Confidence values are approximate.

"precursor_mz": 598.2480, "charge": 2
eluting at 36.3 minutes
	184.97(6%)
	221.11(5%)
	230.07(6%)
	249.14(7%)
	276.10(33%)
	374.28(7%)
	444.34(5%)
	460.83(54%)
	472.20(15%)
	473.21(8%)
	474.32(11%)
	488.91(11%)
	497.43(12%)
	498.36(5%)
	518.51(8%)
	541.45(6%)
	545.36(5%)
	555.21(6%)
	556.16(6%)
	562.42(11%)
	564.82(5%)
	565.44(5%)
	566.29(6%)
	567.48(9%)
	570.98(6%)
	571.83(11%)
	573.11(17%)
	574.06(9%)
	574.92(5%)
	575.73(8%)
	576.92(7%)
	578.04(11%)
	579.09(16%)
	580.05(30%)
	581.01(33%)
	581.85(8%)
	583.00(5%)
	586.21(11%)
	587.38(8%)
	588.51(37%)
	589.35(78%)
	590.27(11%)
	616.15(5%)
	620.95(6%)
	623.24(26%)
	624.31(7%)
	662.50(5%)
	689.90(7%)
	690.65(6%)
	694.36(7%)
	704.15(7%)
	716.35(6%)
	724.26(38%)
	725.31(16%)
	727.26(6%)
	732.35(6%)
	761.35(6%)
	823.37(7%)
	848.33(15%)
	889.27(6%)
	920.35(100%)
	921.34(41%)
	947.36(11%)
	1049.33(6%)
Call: C[Carbamidomethyl]DPVTGC[Carbamidomethyl]VC[Carbamidomethyl]K [secure, 99%]
Mods: carbamidomethylation on C1, carbamidomethylation on C7 and carbamidomethylation on C9
Formula: C46H78N14O17S3
Theoretical neutral mass: 1194.4832 Da
Explained intensity: 51%
Cleavages seen: 7 of 9
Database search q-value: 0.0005
Peak identities: 276.10 [b2], 460.83 [y8 2+], 472.20 [b4], 555.21 [b5-H2O], 566.29 [y4], 573.11 [b5], 589.35 [p-H2O 2+], 623.24 [y5], 624.31 [y5 13C], 724.26 [y6], 725.31 [y6 13C], 823.37 [y7], 889.27 [b8], 920.35 [y8], 921.34 [y8 13C], 1049.33 [b9]

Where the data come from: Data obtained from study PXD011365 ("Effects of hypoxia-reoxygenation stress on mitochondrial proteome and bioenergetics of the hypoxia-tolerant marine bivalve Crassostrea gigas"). Organism: Magallana gigas. Sample conditions: material: gill mitochondria; extract: phosphoprotein-enriched mitochondrial proteins. The digest was prepared with trypsin. MS2 fragmentation method: CID. The fragment scans are low resolution (about ±0.5 m/z).